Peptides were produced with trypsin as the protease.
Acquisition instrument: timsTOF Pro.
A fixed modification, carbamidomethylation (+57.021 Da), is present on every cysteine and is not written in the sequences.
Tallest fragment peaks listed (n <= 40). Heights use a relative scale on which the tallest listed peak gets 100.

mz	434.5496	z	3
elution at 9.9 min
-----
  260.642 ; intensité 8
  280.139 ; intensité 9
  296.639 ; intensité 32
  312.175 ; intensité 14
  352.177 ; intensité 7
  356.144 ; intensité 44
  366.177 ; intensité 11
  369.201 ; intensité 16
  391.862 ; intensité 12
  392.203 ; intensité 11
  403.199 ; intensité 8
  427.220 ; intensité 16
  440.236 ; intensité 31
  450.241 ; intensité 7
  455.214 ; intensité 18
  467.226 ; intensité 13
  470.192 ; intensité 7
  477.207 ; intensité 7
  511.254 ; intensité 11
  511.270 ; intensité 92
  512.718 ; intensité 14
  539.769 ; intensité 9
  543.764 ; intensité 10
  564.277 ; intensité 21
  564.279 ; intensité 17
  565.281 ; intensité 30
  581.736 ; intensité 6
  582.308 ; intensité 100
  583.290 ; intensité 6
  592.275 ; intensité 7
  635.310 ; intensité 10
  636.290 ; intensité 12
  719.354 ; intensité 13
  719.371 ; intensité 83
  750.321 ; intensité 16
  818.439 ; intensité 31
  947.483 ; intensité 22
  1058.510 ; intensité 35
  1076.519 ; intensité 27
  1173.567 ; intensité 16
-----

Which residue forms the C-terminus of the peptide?
It is arginine (R).

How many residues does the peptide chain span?
Length: 13 residues.

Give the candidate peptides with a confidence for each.
1. GAPEEVHAAAHGR 0.99

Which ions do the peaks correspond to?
[(280.14, "int. HAA"), (352.18, "y3-NH3"), (356.14, "int. PEE"), (366.18, "int. EVH"), (369.20, "y3"), (391.86, "y11 3+"), (440.24, "y4"), (455.21, "int. PEEV"), (467.23, "b10 2+"), (511.27, "y5"), (565.28, "y6-NH3"), (582.31, "y6"), (592.28, "int. PEEVH"), (719.37, "y7"), (818.44, "y8"), (947.48, "y9"), (1058.51, "y10-H2O"), (1076.52, "y10"), (1173.57, "y11")]